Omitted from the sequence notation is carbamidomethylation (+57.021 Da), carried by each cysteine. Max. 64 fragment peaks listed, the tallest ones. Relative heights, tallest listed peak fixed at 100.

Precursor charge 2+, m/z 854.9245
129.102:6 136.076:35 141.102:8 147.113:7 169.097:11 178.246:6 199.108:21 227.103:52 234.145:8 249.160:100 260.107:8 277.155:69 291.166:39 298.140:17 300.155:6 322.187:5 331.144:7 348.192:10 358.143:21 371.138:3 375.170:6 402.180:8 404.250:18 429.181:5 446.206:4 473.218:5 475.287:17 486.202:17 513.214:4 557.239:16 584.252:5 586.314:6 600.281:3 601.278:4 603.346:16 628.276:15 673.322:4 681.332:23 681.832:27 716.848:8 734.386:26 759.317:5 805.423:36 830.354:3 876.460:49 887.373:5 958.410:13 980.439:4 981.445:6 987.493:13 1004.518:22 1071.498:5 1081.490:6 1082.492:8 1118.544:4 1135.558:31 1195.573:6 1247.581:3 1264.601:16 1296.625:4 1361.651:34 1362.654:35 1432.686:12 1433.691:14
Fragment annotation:
147.113,y1
234.145,y2
291.166,y3
404.250,y4
475.287,y5
603.346,y6
734.386,y7
805.423,y8
876.460,y9
1004.518,y10
1135.558,y11
1264.601,y12
1361.651,y13
681.332,y13^2
1432.686,y14
716.848,y14^2
277.155,b2
348.192,b3
129.102,y1-H2O
586.314,y6-NH3
987.493,y10-NH3
1247.581,y12-NH3
249.160,a2
141.102,internal AP-CO
169.097,internal AP
199.108,internal PE-CO
227.103,internal PE
260.107,internal MQ
298.140,internal APE
331.144,internal MQA
358.143,internal PEM
402.180,internal MQAA
429.181,internal APEM
486.202,internal PEMQ
557.239,internal PEMQA
628.276,internal PEMQAA
136.076,Imm-Y
681.832,y13^2 13C
1362.654,y13 13C
1433.691,y14 13C
Putative peptide: YIAPEMQAAMQAIGSK
Conf.: almost certain, 99%
Bonds covered: 14 of 15

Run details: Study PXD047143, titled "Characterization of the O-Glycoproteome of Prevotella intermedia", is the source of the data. Sampled organism(s): Prevotella intermedia ATCC 25611 = DSM 20706. Conditions of this sample: strain: ATCC 25611. The proteins underwent trypsin digestion. Instrument = Orbitrap Fusion Lumos.